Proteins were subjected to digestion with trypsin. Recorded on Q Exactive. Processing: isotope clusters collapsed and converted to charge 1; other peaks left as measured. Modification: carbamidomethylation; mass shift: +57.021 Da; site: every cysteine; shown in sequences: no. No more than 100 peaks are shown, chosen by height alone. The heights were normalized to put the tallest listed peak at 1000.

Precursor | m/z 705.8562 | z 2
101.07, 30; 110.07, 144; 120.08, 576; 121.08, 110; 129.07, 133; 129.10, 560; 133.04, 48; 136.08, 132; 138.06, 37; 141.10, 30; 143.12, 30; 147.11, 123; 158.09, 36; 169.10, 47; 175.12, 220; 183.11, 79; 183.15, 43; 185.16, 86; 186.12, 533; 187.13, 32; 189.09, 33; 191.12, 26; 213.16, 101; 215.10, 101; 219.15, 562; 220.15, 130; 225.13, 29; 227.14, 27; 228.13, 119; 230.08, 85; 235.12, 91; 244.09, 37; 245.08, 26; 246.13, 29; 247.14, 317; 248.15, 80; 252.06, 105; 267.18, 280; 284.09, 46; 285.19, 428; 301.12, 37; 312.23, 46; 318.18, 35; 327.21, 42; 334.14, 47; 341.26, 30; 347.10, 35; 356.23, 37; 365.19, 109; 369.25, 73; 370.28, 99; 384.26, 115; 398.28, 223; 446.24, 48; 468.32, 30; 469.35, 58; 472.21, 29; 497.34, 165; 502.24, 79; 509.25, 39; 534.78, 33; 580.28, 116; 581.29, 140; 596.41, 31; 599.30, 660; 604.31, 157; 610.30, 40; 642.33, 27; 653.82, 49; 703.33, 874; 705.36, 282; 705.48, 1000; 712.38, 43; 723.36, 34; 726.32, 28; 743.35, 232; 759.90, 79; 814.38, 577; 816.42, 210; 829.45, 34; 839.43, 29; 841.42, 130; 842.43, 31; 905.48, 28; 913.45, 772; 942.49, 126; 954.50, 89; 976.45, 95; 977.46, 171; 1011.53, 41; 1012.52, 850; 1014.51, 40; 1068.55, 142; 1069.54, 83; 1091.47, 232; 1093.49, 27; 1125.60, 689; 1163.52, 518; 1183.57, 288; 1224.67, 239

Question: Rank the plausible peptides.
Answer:
* GAVDGGLEIPHSMK: secure

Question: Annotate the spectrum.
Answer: 101.07 [a2] | 110.07 [imm H] | 129.07 [b2] | 129.10 [y1-18] | 147.11 [y1] | 228.13 [b3] | 365.19 [y3] | 502.24 [y4] | 534.78 [y10^2+] | 581.29 [y5-18] | 599.30 [y5] | 712.38 [y6] | 841.42 [y7] | 954.50 [y8] | 1011.53 [y9] | 1068.55 [y10] | 1183.57 [y11]

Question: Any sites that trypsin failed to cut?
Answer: None were missed.